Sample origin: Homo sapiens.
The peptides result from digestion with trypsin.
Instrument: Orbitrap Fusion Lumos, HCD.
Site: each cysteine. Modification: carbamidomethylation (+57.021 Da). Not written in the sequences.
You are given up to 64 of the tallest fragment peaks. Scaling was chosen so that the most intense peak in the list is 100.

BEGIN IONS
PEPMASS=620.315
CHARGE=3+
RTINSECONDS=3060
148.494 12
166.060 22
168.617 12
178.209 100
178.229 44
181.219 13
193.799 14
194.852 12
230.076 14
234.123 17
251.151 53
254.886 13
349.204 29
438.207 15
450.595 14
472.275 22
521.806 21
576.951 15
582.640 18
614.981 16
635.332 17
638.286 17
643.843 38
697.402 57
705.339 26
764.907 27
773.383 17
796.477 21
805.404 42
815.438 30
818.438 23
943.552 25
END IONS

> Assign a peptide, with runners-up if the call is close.
NDTK[GG]EDVFVHQTAIK
Estimated confidence: 99%

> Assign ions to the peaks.
mz,ion
697.402,y6
349.204,y6^2
796.477,y7 +V
943.552,y8 +F
472.275,y8^2
521.806,y9^2 +V
643.843,y11^2 +ED
764.907,y12^2 +K[GG]
815.438,y13^2 +T
230.076,b2 +ND
635.332,y11-17^2
705.339,b11-18^2

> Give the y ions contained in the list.
y6, y7, y8, y9, y11, y12 and y13.

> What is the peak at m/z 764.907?
Ion y12^2 is the peak at m/z 764.907: the last 12 residues (KEDVFVHQTAIK), charge 2+.

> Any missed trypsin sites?
None.